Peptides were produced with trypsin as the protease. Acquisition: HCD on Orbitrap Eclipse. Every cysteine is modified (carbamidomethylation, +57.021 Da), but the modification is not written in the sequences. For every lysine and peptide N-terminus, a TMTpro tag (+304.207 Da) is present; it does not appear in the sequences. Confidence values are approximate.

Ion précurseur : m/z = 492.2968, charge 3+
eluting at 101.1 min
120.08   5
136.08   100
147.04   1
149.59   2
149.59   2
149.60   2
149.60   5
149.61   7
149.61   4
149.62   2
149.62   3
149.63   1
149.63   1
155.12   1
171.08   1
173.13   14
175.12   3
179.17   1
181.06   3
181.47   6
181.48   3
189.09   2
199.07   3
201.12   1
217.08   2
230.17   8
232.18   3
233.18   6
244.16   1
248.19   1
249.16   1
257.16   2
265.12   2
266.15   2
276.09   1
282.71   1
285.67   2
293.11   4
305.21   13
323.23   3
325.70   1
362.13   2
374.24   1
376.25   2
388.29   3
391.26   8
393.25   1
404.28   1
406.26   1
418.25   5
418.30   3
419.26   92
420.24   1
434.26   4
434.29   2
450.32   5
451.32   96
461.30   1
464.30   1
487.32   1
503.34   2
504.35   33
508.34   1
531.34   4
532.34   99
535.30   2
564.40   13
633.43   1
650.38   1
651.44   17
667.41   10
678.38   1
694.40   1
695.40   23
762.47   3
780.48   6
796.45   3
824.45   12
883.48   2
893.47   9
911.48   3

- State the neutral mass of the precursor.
  1473.869 Da = 3 × (m/z − 1.00728).

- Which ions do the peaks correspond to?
  y1: 451.32
y2: 564.40
y2^2+: 282.71
y3: 651.44
y4: 780.48
b1: 419.26
b2: 532.34
b3: 695.40
b4: 824.45
b5: 911.48
y1-NH3: 434.29
y3-H2O: 633.43
y4-H2O: 762.47
b3-NH3: 678.38
b5-H2O: 893.47
a1: 391.26
a2: 504.35
a3: 667.41
a4: 796.45
a5: 883.48
int(SI-CO): 173.13
int(ES-CO): 189.09
int(ES-H2O): 199.07
int(SI): 201.12
int(ES): 217.08
int(YE-CO): 265.12
int(YE): 293.11
immonium Y: 136.08
whole tag: 305.21

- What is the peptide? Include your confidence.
  * NLYESIK	98%

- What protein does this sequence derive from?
  Cytohesin-1 (CYTH1, Q15438, Homo sapiens), residues 234 to 240; it is shared, with other genes numbering 4.